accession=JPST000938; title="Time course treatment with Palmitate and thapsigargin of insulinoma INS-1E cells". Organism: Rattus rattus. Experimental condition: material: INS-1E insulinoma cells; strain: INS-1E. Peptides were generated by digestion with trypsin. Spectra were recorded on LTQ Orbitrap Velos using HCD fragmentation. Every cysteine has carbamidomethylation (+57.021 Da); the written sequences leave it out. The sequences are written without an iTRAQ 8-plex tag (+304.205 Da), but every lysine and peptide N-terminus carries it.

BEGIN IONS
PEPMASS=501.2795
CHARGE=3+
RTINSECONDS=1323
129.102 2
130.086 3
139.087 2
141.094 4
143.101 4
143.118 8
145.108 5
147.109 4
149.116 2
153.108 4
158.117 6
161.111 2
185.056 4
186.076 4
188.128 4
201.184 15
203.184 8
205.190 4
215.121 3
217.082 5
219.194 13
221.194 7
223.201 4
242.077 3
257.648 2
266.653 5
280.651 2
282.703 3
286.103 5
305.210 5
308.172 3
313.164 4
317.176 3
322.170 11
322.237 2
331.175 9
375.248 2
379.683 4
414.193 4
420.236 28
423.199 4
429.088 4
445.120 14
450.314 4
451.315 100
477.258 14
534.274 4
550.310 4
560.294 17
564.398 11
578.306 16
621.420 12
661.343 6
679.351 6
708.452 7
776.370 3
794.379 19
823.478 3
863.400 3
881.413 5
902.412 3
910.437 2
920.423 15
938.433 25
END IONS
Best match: DGTTDSGIK - secure
Mods: only the fixed ones; Calculated mass: 1500.8245 Da; Explained intensity: 60%; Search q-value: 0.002
Annotated peaks: 451.315 [y1], 420.236 [b1], 938.433 [b7], 794.379 [b5], 560.294 [b3-H2O], 578.306 [b3], 920.423 [b7-H2O], 477.258 [b2], 621.420 [y3], 564.398 [y2], 708.452 [y4], 679.351 [b4], 661.343 [b4-H2O], 305.210 [whole tag], 881.413 [b6], 217.082 [int. TD], 550.310 [a3], 282.703 [y2^2+], 776.370 [b5-H2O], 863.400 [b6-H2O], 823.478 [y5], 910.437 [a7]